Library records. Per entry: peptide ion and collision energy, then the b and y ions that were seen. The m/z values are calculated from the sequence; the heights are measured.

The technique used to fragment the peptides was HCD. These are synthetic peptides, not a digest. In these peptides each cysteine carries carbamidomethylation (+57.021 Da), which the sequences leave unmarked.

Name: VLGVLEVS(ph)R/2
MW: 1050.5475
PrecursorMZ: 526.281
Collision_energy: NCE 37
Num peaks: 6
175.119 100 y1
213.160 76 b2
270.181 94 b3
683.312 13 y5
782.381 8 y6
839.402 17 y7

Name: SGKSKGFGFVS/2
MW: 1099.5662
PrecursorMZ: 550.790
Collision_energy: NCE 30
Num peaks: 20
106.050 20 y1
145.061 10 b2
205.118 54 y2
273.156 12 b3
346.690 4 b7++
360.188 9 b4
375.201 3 b8++
448.735 91 b9++
478.764 9 y9++
488.283 12 b5
498.269 86 b10++
507.274 10 y10++
545.304 10 b6
613.298 3 y6
692.373 25 b7
741.393 5 y7
749.394 16 b8
828.425 24 y8
896.462 100 b9
995.531 8 b10

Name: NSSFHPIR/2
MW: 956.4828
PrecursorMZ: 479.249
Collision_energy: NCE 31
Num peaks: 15
175.119 15 y1
202.082 21 b2
261.661 17 y4++
288.203 3 y2
289.114 4 b3
335.195 7 y5++
378.711 13 y6++
385.256 100 y3
422.227 21 y7++
522.315 46 y4
573.242 7 b5
669.383 27 y5
756.415 42 y6
783.378 1 b7
843.447 10 y7

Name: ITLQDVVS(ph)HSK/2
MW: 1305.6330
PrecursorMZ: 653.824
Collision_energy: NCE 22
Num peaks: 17
147.113 11 y1
215.139 38 b2
371.204 8 y3
456.282 16 b4
490.216 6 y8++
538.202 28 y4
546.758 100 y9++
571.309 15 b5
597.282 65 y10++
637.271 18 y5
670.377 13 b6
736.339 21 y6
769.445 10 b7
851.366 42 y7
979.424 14 y8
1092.509 27 y9
1160.535 9 b10